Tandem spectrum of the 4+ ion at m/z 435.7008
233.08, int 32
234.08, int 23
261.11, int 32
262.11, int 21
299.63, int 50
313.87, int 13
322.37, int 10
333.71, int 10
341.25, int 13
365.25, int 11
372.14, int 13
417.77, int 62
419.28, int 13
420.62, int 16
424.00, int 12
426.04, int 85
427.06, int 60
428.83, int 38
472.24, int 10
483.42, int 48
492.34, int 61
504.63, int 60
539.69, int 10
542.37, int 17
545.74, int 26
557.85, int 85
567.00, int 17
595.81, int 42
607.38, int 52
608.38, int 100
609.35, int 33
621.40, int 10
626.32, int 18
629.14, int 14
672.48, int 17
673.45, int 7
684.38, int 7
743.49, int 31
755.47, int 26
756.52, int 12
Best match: DLHFLMEC[Carbamidomethyl]NHEYK[Label:2H(4)] 0.45
Measured neutral mass: 1738.774 Da
Peak assignments: 313.87: b5²⁺, 492.34: y7²⁺, 504.63: y11³⁺, 542.37: y12³⁺, 557.85: y8²⁺, 626.32: b5

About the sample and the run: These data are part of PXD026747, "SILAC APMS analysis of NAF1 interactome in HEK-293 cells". Organism: Homo sapiens. The sample: strain: Flp-In T-REx 293; material: cells; time: 3 h induction. Digest: trypsin. Which instrument? LTQ Orbitrap Elite. Fragment m/z values are accurate only to about 0.5.